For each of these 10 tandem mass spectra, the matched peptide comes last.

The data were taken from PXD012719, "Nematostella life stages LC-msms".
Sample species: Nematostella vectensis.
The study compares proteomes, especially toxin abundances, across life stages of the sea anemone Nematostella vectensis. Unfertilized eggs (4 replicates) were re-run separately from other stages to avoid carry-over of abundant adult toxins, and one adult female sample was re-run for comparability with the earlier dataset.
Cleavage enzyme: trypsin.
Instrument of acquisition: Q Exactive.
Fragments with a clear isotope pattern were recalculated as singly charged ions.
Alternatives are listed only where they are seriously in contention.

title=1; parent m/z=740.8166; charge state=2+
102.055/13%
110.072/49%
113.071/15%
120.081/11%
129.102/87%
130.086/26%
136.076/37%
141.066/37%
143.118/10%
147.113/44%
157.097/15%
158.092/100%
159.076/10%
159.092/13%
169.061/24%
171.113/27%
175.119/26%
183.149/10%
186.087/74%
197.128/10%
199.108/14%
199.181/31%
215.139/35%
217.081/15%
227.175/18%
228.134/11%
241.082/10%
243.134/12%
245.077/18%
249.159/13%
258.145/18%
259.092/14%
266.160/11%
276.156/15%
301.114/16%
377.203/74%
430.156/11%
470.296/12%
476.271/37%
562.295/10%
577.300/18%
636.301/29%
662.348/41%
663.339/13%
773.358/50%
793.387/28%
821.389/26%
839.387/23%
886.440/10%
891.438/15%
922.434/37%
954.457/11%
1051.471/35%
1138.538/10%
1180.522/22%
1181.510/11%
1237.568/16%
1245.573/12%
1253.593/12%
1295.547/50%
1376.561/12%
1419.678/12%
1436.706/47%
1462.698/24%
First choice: NADEEEMWVTEK
Reliability: confident
Protein: Spectrin beta chain (NEMVEDRAFT_v1g165235, A7S1C0)
Assigned peaks: 102.055 -> imm. E | 129.102 -> y1-H2O | 130.086 -> y1-NH3 | 147.113 -> y1 | 158.092 -> a2 | 159.092 -> imm. W | 169.061 -> b2-NH3 | 186.087 -> b2 | 217.081 -> DE-CO internal | 241.082 -> EE-H2O internal | 245.077 -> DE internal | 258.145 -> y2-H2O | 259.092 -> EE internal | 276.156 -> y2 | 301.114 -> b3 | 377.203 -> y3 | 430.156 -> b4 | 476.271 -> y4 | 662.348 -> y5 | 793.387 -> y6 | 922.434 -> y7 | 1051.471 -> y8 | 1180.522 -> y9 | 1295.547 -> y10

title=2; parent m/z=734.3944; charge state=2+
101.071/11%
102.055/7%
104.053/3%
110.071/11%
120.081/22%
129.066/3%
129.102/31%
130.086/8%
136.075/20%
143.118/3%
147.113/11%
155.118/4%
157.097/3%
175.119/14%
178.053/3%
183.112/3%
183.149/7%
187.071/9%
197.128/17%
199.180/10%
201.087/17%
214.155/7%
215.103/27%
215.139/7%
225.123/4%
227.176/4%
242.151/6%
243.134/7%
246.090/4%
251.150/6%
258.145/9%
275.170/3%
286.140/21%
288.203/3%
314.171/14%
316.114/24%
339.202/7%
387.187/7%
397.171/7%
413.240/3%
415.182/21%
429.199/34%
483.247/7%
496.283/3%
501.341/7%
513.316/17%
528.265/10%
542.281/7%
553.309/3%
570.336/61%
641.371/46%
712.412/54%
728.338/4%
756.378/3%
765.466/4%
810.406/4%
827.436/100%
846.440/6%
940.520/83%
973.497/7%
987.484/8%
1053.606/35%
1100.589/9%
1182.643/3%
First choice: VDAELLDAAGPQLR
Reliability: confident
Protein: Glyoxylate reductase/hydroxypyruvate reductase (NEMVEDRAFT_v1g159915, A7RL06)
Assigned peaks: 101.071 -> imm. Q | 102.055 -> imm. E | 129.066 -> AG internal | 175.119 -> y1 | 187.071 -> DA internal | 199.180 -> LL-CO internal | 201.087 -> AE internal | 214.155 -> QL-CO internal | 215.103 -> b2 | 215.139 -> EL-CO internal | 225.123 -> EL-H2O internal | 227.176 -> LL internal | 242.151 -> QL internal | 243.134 -> EL internal | 258.145 -> a3 | 286.140 -> b3 | 288.203 -> y2 | 314.171 -> AEL internal | 316.114 -> DAE internal | 339.202 -> PQL internal | 387.187 -> a4 | 397.171 -> b4-H2O | 413.240 -> LLDA internal | 415.182 -> b4 | 429.199 -> DAEL internal | 496.283 -> y4-NH3 | 513.316 -> y4 | 528.265 -> b5 | 553.309 -> y5-NH3 | 570.336 -> y5 | 641.371 -> y6 | 712.412 -> y7 | 756.378 -> b7 | 810.406 -> y8-NH3 | 827.436 -> y8 | 940.520 -> y9 | 1053.606 -> y10 | 1182.643 -> y11

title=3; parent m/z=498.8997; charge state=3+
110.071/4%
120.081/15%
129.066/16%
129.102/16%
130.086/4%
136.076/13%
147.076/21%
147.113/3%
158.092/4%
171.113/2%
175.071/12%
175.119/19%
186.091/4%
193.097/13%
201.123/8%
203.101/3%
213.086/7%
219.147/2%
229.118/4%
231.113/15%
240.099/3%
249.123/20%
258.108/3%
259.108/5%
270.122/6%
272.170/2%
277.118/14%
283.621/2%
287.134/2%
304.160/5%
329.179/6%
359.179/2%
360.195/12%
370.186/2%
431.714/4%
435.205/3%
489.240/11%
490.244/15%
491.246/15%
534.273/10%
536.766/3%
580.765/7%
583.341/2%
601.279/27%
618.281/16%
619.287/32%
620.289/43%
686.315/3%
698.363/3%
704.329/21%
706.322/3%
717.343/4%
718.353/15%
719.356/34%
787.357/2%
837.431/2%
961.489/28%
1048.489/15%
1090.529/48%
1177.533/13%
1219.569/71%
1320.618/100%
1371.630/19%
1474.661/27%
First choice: SSTEEVRGDVMER
Reliability: confident
Protein: Eukaryotic translation initiation factor 4E nuclear import factor 1 (NEMVEDRAFT_v1g248360, A7T0K1)
Assigned peaks: 147.076 -> a2 | 158.092 -> y1-NH3 | 175.071 -> b2 | 175.119 -> y1 | 201.123 -> EV-CO internal | 229.118 -> EV internal | 258.108 -> b3-H2O | 287.134 -> y2-NH3 | 304.160 -> y2 | 431.714 -> y7++ | 435.205 -> y3 | 534.273 -> y4 | 536.766 -> y9-H2O++ | 601.279 -> y10-H2O++ | 704.329 -> y12++ | 706.322 -> y6 | 961.489 -> y8 | 1090.529 -> y9 | 1219.569 -> y10 | 1320.618 -> y11

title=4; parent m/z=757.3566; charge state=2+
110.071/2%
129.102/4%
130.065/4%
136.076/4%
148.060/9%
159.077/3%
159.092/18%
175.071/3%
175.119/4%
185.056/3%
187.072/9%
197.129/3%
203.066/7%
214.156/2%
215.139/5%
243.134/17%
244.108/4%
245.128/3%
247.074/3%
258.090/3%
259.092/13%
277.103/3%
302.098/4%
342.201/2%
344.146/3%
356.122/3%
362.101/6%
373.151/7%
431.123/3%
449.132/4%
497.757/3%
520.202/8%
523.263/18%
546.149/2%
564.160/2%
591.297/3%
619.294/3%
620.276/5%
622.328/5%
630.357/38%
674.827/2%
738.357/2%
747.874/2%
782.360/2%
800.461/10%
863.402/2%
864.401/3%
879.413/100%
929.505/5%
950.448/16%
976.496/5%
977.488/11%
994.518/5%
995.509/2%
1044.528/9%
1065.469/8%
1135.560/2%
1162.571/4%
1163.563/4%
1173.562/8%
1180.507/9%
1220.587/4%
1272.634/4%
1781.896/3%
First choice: QKGHDAPFIWGEE
Reliability: probable
Protein: Uncharacterized protein (NEMVEDRAFT_v1g114899, A7SE54)
Assigned peaks: 110.071 -> imm. H | 148.060 -> y1 | 159.092 -> imm. W | 259.092 -> y2-H2O | 277.103 -> y2 | 373.151 -> WGE internal | 497.757 -> b9++ | 520.202 -> y4 | 619.294 -> b6-H2O | 620.276 -> b6-NH3 | 674.827 -> b12-H2O++ | 864.401 -> b8-NH3 | 976.496 -> b9-H2O | 977.488 -> b9-NH3 | 994.518 -> b9 | 1162.571 -> b10-H2O | 1163.563 -> b10-NH3 | 1220.587 -> b11-NH3

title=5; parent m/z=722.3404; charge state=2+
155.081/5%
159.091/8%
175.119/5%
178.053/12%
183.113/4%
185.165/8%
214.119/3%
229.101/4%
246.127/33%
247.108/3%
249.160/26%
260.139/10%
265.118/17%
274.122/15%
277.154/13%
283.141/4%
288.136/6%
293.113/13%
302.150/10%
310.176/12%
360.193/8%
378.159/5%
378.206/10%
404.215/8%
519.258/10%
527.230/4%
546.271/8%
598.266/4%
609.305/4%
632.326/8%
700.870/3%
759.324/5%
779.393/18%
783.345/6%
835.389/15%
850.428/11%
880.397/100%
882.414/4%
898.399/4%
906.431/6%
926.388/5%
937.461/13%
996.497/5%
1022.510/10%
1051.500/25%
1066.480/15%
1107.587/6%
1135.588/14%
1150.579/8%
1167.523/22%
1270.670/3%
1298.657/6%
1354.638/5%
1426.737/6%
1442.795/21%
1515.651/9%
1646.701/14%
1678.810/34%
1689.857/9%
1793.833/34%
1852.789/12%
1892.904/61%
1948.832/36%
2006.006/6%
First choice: YITWPGQAC(+57.02)GYK
Reliability: confident
Assigned peaks: 159.091 -> imm. W | 249.160 -> a2 | 277.154 -> b2 | 283.141 -> PGQ internal | 310.176 -> y2 | 360.193 -> b3-H2O | 378.206 -> b3 | 527.230 -> y4 | 546.271 -> b4-H2O | 598.266 -> y5 | 783.345 -> y7 | 880.397 -> y8 | 1066.480 -> y9 | 1167.523 -> y10

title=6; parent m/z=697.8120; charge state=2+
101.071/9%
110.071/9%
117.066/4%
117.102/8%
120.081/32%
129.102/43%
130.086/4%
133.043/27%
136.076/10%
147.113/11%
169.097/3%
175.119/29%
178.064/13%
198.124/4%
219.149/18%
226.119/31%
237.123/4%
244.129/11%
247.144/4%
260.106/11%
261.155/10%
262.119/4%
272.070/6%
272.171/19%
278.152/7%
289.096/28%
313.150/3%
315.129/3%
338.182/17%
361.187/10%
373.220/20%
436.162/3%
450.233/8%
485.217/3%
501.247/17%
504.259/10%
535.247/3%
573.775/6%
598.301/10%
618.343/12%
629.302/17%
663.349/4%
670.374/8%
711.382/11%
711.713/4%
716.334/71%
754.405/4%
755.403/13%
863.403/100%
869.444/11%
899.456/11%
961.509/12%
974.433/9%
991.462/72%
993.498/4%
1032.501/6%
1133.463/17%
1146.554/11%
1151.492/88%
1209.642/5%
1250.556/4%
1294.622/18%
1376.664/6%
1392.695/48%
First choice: GSVC(+57.02)QFSQYYR
Reliability: confident
Protein: Neurexin-4 (NEMVEDRAFT_v1g240263, A7RRW5)
Assigned peaks: 101.071 -> imm. Q | 117.066 -> a2 | 120.081 -> imm. F | 133.043 -> imm. C(cam) | 136.076 -> imm. Y | 175.119 -> y1 | 226.119 -> b3-H2O | 244.129 -> b3 | 260.106 -> VC(+57.02) internal | 289.096 -> C(+57.02)Q internal | 338.182 -> y2 | 436.162 -> C(+57.02)QF internal | 501.247 -> y3 | 629.302 -> y4 | 716.334 -> y5 | 863.403 -> y6 | 974.433 -> y7-NH3 | 991.462 -> y7 | 1151.492 -> y8 | 1250.556 -> y9

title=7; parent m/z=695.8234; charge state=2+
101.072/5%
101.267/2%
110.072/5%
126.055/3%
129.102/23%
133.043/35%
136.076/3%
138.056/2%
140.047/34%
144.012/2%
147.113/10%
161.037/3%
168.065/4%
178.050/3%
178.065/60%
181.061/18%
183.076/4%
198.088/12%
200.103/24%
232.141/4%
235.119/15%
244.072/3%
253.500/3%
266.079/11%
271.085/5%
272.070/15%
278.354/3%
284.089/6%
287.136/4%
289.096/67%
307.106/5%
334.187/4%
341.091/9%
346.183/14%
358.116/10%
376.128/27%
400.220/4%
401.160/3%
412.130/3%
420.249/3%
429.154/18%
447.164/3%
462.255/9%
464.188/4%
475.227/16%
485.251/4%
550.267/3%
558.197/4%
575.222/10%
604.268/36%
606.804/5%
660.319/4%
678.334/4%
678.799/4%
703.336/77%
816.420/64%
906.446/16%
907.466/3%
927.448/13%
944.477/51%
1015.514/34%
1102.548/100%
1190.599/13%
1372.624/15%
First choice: C(+57.02)QSAQIVEENGR
Reliability: confident
Assigned peaks: 101.072 -> imm. Q | 133.043 -> a1 | 200.103 -> AQ internal | 232.141 -> y2 | 271.085 -> b2-H2O | 272.070 -> b2-NH3 | 287.136 -> QSA internal | 289.096 -> b2 | 346.183 -> y3 | 358.116 -> b3-H2O | 376.128 -> b3 | 400.220 -> SAQI internal | 429.154 -> b4-H2O | 447.164 -> b4 | 475.227 -> y4 | 558.197 -> b5-NH3 | 575.222 -> b5 | 604.268 -> y5 | 606.804 -> y11-H2O++ | 703.336 -> y6 | 816.420 -> y7 | 927.448 -> y8-NH3 | 944.477 -> y8 | 1015.514 -> y9 | 1102.548 -> y10

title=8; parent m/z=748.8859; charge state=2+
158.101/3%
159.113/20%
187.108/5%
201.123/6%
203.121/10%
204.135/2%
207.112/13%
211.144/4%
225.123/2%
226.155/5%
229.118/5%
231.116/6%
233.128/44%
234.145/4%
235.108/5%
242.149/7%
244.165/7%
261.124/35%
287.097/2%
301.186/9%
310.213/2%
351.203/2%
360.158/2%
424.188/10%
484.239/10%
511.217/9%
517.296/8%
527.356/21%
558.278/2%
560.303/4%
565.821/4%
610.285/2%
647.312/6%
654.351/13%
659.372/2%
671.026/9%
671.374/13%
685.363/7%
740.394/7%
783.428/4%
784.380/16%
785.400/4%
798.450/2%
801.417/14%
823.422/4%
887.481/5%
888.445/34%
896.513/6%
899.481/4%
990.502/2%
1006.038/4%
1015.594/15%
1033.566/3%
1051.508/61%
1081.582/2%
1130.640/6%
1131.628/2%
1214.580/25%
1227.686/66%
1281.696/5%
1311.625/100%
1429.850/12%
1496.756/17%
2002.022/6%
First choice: (-17.03)-QLNDGVDIVTGTPGK
Reliability: probable
Protein: ATP-dependent RNA helicase (NEMVEDRAFT_v1g199320, A7RMK9)
Assigned peaks: 187.108 -> y2-NH3 | 204.135 -> y2 | 207.112 -> b2-H2O | 225.123 -> b2 | 301.186 -> y3 | 511.217 -> b5 | 560.303 -> y6 | 610.285 -> b6 | 659.372 -> y7 | 887.481 -> y9 | 1496.756 -> parent

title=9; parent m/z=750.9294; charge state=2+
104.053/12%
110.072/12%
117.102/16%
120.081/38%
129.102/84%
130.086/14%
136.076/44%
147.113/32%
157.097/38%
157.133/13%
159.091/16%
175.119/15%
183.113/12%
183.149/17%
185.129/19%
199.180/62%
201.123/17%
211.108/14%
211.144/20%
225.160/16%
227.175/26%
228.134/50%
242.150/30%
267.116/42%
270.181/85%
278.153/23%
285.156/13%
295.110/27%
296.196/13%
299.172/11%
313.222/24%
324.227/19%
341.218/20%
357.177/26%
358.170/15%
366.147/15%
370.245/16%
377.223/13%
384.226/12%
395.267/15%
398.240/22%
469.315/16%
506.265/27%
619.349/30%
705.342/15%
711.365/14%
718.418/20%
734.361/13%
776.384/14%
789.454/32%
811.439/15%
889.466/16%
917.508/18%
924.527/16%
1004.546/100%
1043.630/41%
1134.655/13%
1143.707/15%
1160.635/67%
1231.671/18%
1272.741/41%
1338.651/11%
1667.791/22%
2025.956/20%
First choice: GVLAGVSQAVIEVMK
Reliability: confident
Protein: Purine nucleoside phosphorylase (NEMVEDRAFT_v1g120633, A7SJJ1)
Assigned peaks: 104.053 -> imm. M | 129.102 -> a2 | 130.086 -> y1-NH3 | 147.113 -> y1 | 157.097 -> b2 | 157.133 -> LA-CO internal | 185.129 -> LA internal | 228.134 -> AGV internal | 242.150 -> LAG internal | 270.181 -> b3 | 278.153 -> y2 | 299.172 -> QAV internal | 313.222 -> a4 | 341.218 -> b4 | 370.245 -> a5 | 377.223 -> y3 | 398.240 -> b5 | 506.265 -> y4 | 619.349 -> y5 | 718.418 -> y6 | 789.454 -> y7 | 917.508 -> y8 | 1004.546 -> y9 | 1160.635 -> y11 | 1231.671 -> y12

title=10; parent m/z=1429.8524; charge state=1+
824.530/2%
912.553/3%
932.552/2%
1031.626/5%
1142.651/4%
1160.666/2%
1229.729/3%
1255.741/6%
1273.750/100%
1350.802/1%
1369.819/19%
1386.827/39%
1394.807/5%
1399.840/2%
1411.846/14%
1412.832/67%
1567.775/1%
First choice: LREVPVLSTLFR
Reliability: probable
Protein: Vitellogenin (NEMVEDRAFT_v1g205229, A7S177)
Assigned peaks: 932.552 -> y8 | 1031.626 -> y9 | 1142.651 -> y10-H2O | 1160.666 -> y10 | 1255.741 -> b11 | 1411.846 -> parent-H2O | 1412.832 -> parent-NH3